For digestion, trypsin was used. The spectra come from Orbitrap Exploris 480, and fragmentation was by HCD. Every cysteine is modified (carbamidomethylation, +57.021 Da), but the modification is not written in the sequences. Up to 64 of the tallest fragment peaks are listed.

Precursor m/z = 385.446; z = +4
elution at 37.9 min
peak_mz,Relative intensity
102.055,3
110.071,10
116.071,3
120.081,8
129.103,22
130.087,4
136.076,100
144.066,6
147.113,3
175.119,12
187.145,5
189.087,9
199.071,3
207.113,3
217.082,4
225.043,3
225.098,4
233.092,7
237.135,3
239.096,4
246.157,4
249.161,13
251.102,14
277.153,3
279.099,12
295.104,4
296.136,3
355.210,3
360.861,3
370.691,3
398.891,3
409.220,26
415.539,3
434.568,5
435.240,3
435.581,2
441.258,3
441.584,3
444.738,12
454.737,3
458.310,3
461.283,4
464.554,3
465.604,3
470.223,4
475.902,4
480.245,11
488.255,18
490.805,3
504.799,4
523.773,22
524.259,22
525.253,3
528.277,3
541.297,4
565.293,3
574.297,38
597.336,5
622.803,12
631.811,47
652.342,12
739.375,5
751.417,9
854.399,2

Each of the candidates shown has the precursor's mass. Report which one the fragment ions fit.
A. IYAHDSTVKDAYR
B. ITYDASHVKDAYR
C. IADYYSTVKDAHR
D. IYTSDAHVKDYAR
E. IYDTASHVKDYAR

E
Ion matches (b and y): 7 for A, 8 for B, 2 for C, 9 for D and 12 for E.

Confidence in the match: 0.99
Identified fragments: y1 +R = 175.12, y2 +A = 246.16, y3 +Y = 409.22, y5 +KD = 652.34, y6 +V = 751.42, y7++ +H = 444.74, y8++ +S = 488.26, y9++ +A = 523.77, y10++ +T = 574.30, y11++ +D = 631.81, y12+++ +Y = 475.90, b2 +IY = 277.15, y10-H2O++ = 565.29, y11-H2O++ = 622.80, a2 = 249.16, DT-CO internal = 189.09, DT-H2O internal = 199.07, DT internal = 217.08, SH internal = 225.10, HV internal = 237.14, YD-CO internal = 251.10, YD internal = 279.10, ASH internal = 296.14, imm H = 110.07, imm Y = 136.08